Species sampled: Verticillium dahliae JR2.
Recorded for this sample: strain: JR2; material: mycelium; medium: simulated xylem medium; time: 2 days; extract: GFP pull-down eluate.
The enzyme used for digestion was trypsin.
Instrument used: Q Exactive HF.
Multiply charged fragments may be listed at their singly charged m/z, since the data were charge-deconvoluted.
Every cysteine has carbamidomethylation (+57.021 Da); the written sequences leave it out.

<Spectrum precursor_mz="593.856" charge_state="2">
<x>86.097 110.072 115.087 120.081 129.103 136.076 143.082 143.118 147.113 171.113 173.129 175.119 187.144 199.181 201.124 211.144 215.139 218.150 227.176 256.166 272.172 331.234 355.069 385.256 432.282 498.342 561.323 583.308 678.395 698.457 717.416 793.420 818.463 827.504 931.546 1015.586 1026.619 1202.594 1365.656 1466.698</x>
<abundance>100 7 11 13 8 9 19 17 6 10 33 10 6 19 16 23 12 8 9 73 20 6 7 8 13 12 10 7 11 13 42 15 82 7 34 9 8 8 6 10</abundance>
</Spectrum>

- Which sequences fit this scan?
  AALLTGVETLAK
How sure: confident

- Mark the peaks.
  * 147.113 = y1
* 218.150 = y2
* 331.234 = y3
* 432.282 = y4
* 561.323 = y5
* 717.416 = y7
* 818.463 = y8
* 931.546 = y9
* 143.082 = b2
* 256.166 = b3
* 129.103 = y1-18
* 201.124 = y2-17
* 1026.619 = y10-18
* 115.087 = a2
* 187.144 = int. LT-28
* 199.181 = int. LL-28
* 215.139 = int. LT
* 227.176 = int. LL
* 86.097 = imm. L/I